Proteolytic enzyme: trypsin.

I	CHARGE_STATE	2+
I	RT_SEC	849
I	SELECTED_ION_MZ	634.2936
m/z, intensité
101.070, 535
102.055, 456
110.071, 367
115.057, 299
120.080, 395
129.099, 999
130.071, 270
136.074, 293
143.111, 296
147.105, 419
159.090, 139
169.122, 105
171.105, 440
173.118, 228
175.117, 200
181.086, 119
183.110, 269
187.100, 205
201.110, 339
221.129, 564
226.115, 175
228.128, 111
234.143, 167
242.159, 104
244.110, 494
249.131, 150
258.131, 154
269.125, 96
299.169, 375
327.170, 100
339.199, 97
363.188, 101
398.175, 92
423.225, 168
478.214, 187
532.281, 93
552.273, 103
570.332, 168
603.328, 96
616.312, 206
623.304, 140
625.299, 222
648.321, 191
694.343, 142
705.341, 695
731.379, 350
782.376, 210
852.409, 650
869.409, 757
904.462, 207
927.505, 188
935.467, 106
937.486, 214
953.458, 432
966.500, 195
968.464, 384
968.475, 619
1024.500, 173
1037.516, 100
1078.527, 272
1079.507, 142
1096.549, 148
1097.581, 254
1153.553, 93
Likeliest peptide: GGEATFGGIDESK - almost certain
Mods: none; Formula: C53H82N14O22; Error: -0.1 ppm; Explained intensity: 20%; Observed mass: 1266.573 Da; Specificity: one end was not made by the enzyme; Order taken from the database: G1-E3, G8-I9, S12-K13
Fragment assignments: imm. E 102.055, imm. F 120.080, y2+ 234.143, y3+ 363.188, y4+ 478.214, y6+ 648.321, y7+ 705.341, y8+ 852.409, y9+ 953.458, y10+ 1024.500